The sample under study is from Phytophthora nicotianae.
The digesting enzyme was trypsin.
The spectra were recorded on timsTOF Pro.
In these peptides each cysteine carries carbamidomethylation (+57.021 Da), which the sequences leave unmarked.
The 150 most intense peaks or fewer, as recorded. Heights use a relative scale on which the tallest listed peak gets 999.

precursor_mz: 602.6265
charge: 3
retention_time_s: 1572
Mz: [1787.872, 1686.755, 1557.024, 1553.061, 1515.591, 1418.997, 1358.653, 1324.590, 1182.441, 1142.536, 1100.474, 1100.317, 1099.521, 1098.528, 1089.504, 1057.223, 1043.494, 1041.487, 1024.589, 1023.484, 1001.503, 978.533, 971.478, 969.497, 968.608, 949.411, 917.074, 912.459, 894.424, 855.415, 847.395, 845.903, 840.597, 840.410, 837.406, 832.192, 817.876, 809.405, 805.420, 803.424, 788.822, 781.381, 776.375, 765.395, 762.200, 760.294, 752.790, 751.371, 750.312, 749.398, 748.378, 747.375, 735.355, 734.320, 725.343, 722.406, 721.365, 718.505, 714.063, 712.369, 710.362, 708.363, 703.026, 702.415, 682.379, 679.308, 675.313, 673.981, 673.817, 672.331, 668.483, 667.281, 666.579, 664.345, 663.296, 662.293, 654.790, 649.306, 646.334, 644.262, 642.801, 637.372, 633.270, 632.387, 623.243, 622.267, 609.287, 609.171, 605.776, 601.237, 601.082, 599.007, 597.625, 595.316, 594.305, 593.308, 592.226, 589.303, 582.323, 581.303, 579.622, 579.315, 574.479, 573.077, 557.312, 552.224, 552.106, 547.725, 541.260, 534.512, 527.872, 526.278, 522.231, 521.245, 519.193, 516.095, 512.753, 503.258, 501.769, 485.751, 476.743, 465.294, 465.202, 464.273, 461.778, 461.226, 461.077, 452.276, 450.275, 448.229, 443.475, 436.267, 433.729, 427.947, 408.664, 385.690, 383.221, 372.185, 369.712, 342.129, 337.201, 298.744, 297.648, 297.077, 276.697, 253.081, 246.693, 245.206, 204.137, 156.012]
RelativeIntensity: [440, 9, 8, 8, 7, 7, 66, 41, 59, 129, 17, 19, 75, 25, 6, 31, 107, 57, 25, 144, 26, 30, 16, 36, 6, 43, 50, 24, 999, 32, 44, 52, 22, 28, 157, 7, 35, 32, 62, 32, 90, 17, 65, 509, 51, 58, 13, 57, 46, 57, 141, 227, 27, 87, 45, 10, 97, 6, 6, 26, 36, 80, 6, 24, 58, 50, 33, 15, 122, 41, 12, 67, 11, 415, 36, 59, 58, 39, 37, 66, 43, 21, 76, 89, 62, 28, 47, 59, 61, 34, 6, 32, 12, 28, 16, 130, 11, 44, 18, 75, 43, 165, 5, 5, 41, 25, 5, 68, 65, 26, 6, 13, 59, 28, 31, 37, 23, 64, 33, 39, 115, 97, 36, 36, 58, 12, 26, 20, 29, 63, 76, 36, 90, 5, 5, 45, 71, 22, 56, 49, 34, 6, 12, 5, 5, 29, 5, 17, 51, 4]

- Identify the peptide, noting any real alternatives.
  1) VHNIEATFGEEEFVGK (firm)

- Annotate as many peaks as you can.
    204.137 y2+
  436.267 a4+
  448.229 b8-NH3++
  450.275 y4+
  464.273 b4+
  521.245 y9++
  541.260 b10-NH3++
  579.315 y5+
  593.308 b5+
  605.776 b11-NH3++
  646.334 b6-H2O+
  664.345 b6+
  708.363 y6+
  747.375 b7-H2O+
  748.378 b7-H2O+ M+1
  765.395 b7+
  776.375 y14-H2O++
  837.406 y7+
  894.424 y8+
  912.459 b8+
  969.497 b9+
  1023.484 y9-H2O+
  1041.487 y9+
  1098.528 b10+
  1142.536 y10+
  1324.590 y12-H2O+

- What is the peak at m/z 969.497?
  m/z 969.497: b9+, the first 9 residues (VHNIEATFG), charge 1+.